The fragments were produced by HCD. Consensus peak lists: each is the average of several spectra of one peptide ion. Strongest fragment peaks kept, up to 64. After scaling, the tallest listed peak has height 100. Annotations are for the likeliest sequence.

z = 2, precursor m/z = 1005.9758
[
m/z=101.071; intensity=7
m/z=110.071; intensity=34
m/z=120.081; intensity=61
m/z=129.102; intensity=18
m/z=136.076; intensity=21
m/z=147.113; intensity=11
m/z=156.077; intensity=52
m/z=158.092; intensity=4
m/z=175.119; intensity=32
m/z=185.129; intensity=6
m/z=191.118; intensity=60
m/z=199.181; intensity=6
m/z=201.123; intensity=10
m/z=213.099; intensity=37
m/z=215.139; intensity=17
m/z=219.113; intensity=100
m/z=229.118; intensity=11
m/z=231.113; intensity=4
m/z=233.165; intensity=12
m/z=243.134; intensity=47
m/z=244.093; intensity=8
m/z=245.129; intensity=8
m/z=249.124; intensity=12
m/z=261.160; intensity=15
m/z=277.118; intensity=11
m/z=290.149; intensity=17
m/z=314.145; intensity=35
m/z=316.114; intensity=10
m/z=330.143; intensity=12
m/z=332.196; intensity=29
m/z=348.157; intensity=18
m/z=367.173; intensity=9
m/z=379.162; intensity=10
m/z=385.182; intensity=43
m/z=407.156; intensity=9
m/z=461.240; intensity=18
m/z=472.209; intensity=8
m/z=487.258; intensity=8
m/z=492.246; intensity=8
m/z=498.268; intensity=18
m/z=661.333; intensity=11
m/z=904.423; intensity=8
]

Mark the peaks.
m/z 156.08: y1 +H
m/z 213.10: y2 +G
m/z 314.15: y3 +T
m/z 385.18: y4 +A
m/z 498.27: y5 +I
m/z 661.33: y6 +Y
m/z 904.42: y9 +GAD
m/z 219.11: b2 +AF
m/z 332.20: b3 +L
m/z 461.24: b4 +E
m/z 367.17: y4-H2O
m/z 191.12: a2
m/z 185.13: IA internal
m/z 201.12: DL-CO internal
m/z 215.14: LE-CO internal
m/z 229.12: DL internal
m/z 233.17: FL-CO internal
m/z 243.13: LE internal
m/z 244.09: GAD internal
m/z 249.12: EF-CO internal
m/z 261.16: FL internal
m/z 277.12: EF internal
m/z 290.15: FAA internal
m/z 316.11: AED internal
m/z 330.14: EFA-H2O internal
m/z 348.16: EFA internal
m/z 407.16: GADY internal
m/z 110.07: immonium H
m/z 120.08: immonium F
m/z 136.08: immonium Y

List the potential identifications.
AFLEFAAEDLGADYIATGH (99%)

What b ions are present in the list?
b2, b3 and b4.

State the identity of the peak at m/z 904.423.
The peak at m/z 904.423 is the ion y9, which here means the last 9 residues (GADYIATGH), charge 1+.

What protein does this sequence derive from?
tRNA-specific 2-thiouridylase MnmA (mnmA, P25745), residues 110 to 128.